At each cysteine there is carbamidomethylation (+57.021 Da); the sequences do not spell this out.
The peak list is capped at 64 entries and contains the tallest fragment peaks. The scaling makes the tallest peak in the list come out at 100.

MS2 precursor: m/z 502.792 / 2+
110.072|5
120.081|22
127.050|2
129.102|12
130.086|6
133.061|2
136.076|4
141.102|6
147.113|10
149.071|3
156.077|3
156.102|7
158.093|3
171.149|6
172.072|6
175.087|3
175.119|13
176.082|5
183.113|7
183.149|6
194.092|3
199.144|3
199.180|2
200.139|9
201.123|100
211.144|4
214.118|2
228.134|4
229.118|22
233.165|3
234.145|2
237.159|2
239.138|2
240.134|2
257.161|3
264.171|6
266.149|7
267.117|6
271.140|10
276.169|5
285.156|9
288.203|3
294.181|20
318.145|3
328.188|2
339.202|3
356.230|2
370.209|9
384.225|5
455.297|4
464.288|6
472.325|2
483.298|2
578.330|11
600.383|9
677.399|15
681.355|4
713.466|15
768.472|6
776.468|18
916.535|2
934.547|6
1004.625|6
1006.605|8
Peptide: DIVVNGIFK
P(correct): 99%
PTMs: none; Chemical formula: C47H77N11O13; Intensity explained: 61%; Bonds covered: 6 of 8; Order not fixed by the main ion series: D1-I2, G6-I7
Fragment annotation:
* 147.11 = y1 +K
* 294.18 = y2 +F
* 464.29 = y4 +GI
* 578.33 = y5 +N
* 677.40 = y6 +V
* 339.20 = y6(2+)
* 776.47 = y7 +V
* 229.12 = b2 +DI
* 328.19 = b3 +V
* 129.10 = y1-18
* 130.09 = y1-17
* 276.17 = y2-18
* 201.12 = a2
* 171.15 = int VV-28
* 172.07 = int NG
* 199.14 = int VV
* 214.12 = int VN
* 271.14 = int VNG
* 285.16 = int NGI
* 370.21 = int VVNG
* 384.23 = int VNGI
* 120.08 = immonium F

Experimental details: The study covers Spodoptera frugiperda and Trichoplusia ni. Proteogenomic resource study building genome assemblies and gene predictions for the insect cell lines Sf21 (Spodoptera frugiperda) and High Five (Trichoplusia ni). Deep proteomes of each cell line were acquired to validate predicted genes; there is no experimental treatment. Conditions of this sample: strain: Sf21; material: cells; extract: tryptic peptides, high pH reversed-phase prefractionated; method: MaxQuant Andromeda peak list, HCD FTMS. Digestion protease: trypsin. Charge deconvolution was applied to those fragments whose charge was readable.